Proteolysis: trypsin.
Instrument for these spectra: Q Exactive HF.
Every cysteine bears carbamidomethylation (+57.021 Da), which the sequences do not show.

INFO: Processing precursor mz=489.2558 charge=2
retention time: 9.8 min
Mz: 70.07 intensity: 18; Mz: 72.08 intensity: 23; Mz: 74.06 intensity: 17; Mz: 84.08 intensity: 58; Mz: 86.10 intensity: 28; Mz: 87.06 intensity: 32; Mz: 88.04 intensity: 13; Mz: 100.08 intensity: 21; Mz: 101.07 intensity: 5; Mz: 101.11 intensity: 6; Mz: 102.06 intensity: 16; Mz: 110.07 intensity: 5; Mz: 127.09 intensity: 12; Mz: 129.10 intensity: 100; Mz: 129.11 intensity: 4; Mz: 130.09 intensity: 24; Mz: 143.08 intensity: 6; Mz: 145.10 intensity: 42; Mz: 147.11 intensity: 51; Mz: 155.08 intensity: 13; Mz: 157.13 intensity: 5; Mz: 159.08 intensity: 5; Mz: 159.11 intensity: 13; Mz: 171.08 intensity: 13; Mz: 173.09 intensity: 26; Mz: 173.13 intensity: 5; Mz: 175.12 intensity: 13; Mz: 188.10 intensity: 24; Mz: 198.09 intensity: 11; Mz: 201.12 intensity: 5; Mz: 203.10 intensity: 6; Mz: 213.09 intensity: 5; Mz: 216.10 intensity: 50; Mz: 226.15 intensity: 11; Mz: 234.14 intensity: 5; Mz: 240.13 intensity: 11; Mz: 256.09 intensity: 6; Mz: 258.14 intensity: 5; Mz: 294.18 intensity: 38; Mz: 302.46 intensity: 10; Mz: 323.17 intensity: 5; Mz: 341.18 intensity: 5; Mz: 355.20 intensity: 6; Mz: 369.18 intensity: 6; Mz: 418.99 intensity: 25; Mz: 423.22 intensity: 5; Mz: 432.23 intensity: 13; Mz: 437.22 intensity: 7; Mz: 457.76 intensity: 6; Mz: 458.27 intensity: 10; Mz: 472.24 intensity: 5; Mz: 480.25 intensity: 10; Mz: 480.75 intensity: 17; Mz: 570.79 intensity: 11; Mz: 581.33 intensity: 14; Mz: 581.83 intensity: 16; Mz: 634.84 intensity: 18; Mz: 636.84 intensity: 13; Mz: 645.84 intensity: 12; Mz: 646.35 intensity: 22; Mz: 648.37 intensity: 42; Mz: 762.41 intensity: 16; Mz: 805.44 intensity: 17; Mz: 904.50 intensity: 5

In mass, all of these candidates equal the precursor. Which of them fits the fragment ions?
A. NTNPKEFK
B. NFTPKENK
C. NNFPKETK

A, i.e. NTNPKEFK.

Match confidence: confident
Peak annotations: 70.07: imm(P) | 74.06: imm(T) | 84.08: imm(K-17) | 87.06: a1 | 101.11: imm(K) | 102.06: imm(E) | 129.10: y1-18 | 130.09: y1-17 | 147.11: y1 | 188.10: a2 | 198.09: b2-18 | 216.10: b2 | 294.18: y2 | 355.20: internal-PKE | 423.22: y3 | 432.23: y7^2+ | 480.25: prec-18^2+ | 480.75: prec-17^2+ | 648.37: y5 | 762.41: y6